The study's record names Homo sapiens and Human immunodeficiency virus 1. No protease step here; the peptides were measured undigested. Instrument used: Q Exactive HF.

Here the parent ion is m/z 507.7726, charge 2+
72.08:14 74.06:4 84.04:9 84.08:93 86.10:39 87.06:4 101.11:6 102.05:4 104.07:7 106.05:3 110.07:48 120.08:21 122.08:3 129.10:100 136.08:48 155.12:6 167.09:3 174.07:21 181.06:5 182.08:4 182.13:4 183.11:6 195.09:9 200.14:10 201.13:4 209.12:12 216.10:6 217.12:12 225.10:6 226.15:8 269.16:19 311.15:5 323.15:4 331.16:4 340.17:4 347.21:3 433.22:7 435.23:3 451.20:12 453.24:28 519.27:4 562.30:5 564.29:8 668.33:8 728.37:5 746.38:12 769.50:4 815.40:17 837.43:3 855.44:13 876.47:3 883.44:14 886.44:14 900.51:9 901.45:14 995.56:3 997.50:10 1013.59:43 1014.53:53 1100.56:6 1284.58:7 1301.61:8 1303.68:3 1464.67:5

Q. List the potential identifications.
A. KAFSQPSHL, 99%

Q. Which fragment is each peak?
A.
  84.04 Imm-Q-NH3
  84.08 Imm-K-NH3
  86.10 Imm-L/I
  101.11 a1
  110.07 Imm-H
  120.08 Imm-F
  182.13 b2-H2O
  183.11 b2-NH3
  200.14 b2
  269.16 y2
  347.21 b3
  433.22 b8-H2O²⁺
  435.23 y4-H2O
  453.24 y4
  562.30 b5
  668.33 y6
  728.37 b7-H2O
  746.38 b7
  815.40 y7
  855.44 a8
  883.44 b8
  886.44 y8
  1014.53 p

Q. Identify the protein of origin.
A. Zinc finger protein 91 (ZNF91, Q05481, Homo sapiens), residues 917 to 925.